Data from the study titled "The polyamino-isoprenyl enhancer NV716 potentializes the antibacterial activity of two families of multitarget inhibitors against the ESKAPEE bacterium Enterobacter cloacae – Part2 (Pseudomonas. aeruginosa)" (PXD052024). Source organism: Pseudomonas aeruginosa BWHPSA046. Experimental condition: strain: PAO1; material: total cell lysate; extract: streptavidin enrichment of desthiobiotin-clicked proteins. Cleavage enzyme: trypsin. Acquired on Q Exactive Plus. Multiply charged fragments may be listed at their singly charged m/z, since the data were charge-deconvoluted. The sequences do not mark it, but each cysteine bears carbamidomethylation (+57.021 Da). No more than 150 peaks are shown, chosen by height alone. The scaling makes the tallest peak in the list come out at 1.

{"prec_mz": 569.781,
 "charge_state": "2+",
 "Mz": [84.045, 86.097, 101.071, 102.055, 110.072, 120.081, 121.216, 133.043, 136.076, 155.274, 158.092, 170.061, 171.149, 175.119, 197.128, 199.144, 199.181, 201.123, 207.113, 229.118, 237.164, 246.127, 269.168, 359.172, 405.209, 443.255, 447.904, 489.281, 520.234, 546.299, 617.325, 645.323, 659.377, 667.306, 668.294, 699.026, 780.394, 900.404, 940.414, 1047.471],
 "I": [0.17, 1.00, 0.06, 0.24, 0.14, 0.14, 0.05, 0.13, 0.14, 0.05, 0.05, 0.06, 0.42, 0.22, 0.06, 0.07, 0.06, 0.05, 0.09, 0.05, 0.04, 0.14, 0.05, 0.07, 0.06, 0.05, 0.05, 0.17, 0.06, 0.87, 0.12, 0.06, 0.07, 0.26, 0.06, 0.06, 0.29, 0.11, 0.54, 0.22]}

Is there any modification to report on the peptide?
No.

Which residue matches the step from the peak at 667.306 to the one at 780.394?
That is a gap of 113.088, so it matches leucine or isoleucine (L/I) (residue mass 113.084).

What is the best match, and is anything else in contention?
VVCLFDTER [0.99]

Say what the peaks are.
84.045 [imm. E-H2O] | 86.097 [imm. L/I] | 102.055 [imm. E] | 120.081 [imm. F] | 133.043 [imm. C(cam)] | 158.092 [y1-NH3] | 171.149 [a2] | 175.119 [y1] | 199.144 [b2] | 359.172 [b3] | 405.209 [y3] | 520.234 [y4] | 667.306 [y5] | 780.394 [y6] | 940.414 [y7]

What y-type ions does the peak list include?
y1, y3, y4, y5, y6 and y7.

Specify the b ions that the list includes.
b2 and b3.

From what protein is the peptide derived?
Phosphatidylserine decarboxylase proenzyme (psd, Q9HUK8), residues 187 to 195.